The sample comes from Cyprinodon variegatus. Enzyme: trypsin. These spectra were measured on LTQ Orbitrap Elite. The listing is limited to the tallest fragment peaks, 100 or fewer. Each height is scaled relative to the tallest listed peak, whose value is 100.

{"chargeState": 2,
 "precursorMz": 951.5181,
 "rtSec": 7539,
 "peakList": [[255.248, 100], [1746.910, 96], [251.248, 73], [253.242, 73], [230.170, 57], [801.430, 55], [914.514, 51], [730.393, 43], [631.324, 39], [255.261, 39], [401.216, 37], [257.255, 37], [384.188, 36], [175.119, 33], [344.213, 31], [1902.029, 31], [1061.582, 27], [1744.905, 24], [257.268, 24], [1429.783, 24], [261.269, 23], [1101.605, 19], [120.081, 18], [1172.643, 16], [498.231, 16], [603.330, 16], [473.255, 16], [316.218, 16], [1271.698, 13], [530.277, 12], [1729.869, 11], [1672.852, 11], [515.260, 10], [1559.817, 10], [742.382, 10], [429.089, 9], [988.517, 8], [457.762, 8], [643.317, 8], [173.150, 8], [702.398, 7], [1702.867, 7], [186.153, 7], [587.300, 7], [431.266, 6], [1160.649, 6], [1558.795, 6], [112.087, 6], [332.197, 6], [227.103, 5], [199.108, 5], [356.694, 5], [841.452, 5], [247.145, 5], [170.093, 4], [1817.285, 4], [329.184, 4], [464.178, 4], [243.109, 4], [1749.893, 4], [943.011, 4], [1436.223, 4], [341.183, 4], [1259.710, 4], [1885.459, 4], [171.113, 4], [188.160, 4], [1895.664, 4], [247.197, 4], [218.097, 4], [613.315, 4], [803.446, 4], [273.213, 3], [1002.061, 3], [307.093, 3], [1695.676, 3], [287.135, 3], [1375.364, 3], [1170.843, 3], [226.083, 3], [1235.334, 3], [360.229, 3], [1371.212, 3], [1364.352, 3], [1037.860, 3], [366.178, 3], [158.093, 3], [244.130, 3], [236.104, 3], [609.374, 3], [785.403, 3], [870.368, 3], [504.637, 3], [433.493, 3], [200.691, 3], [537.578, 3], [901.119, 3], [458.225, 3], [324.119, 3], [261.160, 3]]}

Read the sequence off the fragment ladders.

Charge 2+ and m/z 951.5181 put the neutral mass of the precursor at 1901.022 Da.

y series, read from the C-terminus, beginning at water plus a proton (19.018):
y1 175.119: +156.101 = R
y3 401.216: +226.097 = a gap, perhaps E + P
y4 515.260: +114.044 = N
y5 643.317: +128.057 = Q
y6 742.382: +99.065 = V
y7 841.452: +99.070 = V
y8 988.517: +147.065 = F
y9 1101.605: +113.088 = L/I
y10 1172.643: +71.038 = A
y? 1429.783: +257.140 = a gap, perhaps R + T
Subtracting the last y ion from MH+: 472.25 = a gap, perhaps D + Q, or E + N, or G + W, after taking off the terminal +229.16

Beginning at a proton (1.007), read the b ions from the N-terminus:
b1 344.213: +343.206 = N with the terminal +229.16
b2 473.255: +129.042 = E
b3 530.277: +57.022 = G
b4 631.324: +101.047 = T
b5 730.393: +99.069 = V
b6 801.430: +71.037 = A
b7 914.514: +113.084 = L/I
b8 1061.582: +147.068 = F
b9 1160.649: +99.067 = V
b10 1259.710: +99.061 = V

Combined: (tmt)-NEGTVALFVVQN[gap 226.097]R. These steps give only the mass of each gap. L stands for leucine or isoleucine, which have the same mass.

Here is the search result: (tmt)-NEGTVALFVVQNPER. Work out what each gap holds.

226.097: PE, 226.095 by calculation
Calculated mass 1901.021 Da; observed 1901.022 Da.

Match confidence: 99%
Annotated peaks:
mz,ion
175.119,y1
401.216,y3
515.260,y4
643.317,y5
742.382,y6
841.452,y7
988.517,y8
1101.605,y9
1172.643,y10
1429.783,y13
344.213,b1
473.255,b2
530.277,b3
631.324,b4
730.393,b5
801.430,b6
914.514,b7
1061.582,b8
1160.649,b9
1259.710,b10
158.093,y1-NH3
287.135,y2-NH3
384.188,y3-NH3
498.231,y4-NH3
613.315,b4-H2O
316.218,a1
603.330,a4
702.398,a5
943.011,p-NH3++
1902.029,p
171.113,internal-VA
199.108,internal-PE-CO
227.103,internal-PE
243.109,internal-QN
247.145,internal-FV
261.160,internal-LF
329.184,internal-GTVA
332.197,internal-ALF
360.229,internal-LFV
431.266,internal-VALF
112.087,imm(R-NH3)
120.081,imm(F)
230.170,intact tag